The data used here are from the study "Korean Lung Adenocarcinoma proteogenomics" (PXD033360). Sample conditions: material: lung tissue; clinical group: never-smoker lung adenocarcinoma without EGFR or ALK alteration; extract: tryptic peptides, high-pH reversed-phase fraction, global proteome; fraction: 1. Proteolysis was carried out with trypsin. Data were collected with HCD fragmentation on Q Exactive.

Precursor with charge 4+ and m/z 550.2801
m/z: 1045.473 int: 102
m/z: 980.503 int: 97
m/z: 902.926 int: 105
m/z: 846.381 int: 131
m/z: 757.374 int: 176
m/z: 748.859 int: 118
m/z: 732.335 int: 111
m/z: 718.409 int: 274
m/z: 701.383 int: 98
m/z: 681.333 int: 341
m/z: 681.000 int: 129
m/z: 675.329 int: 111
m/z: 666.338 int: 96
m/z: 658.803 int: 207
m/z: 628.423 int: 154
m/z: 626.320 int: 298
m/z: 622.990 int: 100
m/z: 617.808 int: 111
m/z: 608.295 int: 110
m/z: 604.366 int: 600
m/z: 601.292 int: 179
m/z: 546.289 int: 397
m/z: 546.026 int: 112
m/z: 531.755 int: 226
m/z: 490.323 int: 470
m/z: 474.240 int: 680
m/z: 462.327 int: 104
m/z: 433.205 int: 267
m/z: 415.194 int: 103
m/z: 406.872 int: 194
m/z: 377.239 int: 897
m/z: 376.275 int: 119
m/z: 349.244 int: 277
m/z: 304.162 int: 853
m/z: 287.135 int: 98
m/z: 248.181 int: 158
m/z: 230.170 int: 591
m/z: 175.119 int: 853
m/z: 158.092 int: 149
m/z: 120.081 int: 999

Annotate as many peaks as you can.
Imm-F 120.081; y1-NH3 158.092; y1 175.119; intact tag 230.170; y2-NH3 287.135; y2 304.162; a1 349.244; b1 377.239; y9+++ 406.872; y3-H2O 415.194; y3 433.205; a2 462.327; y7++ 474.240; b2 490.323; y8++ 531.755; prec-NH3++++ 546.026; y4 546.289; y9-NH3++ 601.292; b3 604.366; b8-NH3++ 617.808; b8++ 626.320; y10-NH3++ 658.803; b14+++ 675.329; b4-NH3 701.383; b4 718.409; y11-NH3++ 732.335; b10++ 748.859; y13-NH3++ 846.381; y14-NH3++ 902.926; b6 980.503; y8-NH3 1045.473

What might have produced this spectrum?
(+229.16)-FLNNFDRDMNRLEER - 0.99

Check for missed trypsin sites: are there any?
Yes: after R7 and R11 (2 in all).

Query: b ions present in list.
b1, b2, b3, b4, b6, b8, b10 and b14.